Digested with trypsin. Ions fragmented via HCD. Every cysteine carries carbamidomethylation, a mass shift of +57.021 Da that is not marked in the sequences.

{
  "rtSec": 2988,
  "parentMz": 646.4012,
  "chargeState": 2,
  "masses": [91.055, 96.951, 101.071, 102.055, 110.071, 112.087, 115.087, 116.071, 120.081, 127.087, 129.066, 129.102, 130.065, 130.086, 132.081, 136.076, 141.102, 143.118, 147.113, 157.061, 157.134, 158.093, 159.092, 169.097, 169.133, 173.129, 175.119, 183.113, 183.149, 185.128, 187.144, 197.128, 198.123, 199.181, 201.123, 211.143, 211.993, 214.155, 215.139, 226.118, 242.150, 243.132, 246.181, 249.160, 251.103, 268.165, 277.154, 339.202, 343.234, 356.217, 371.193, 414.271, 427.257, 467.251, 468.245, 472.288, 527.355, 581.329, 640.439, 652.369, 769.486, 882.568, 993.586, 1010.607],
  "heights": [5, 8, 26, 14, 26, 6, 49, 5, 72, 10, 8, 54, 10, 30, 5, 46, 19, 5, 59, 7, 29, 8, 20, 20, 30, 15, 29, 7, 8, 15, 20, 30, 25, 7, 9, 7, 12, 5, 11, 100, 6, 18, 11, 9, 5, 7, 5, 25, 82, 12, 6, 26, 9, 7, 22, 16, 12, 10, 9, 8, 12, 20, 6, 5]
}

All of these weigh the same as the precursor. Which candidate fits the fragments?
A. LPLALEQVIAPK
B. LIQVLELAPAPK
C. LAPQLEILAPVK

Answer C: LAPQLEILAPVK. Series b and y, matched ions: 3 for A, 1 for B and 10 for C.

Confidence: high
Assigned peaks:
imm Q	101.071
imm E	102.055
y(1)-H2O	129.102
y(1)-NH3	130.086
y(1)	147.113
a(2)	157.134
b(2)	185.128
y(2)	246.181
APV internal	268.165
PQL internal	339.202
y(3)	343.234
LEI internal	356.217
QLE internal	371.193
y(4)	414.271
EILA internal	427.257
PQLE internal	468.245
y(5)	527.355
PQLEI internal	581.329
y(6)	640.439
b(6)	652.369
y(7)	769.486
y(8)	882.568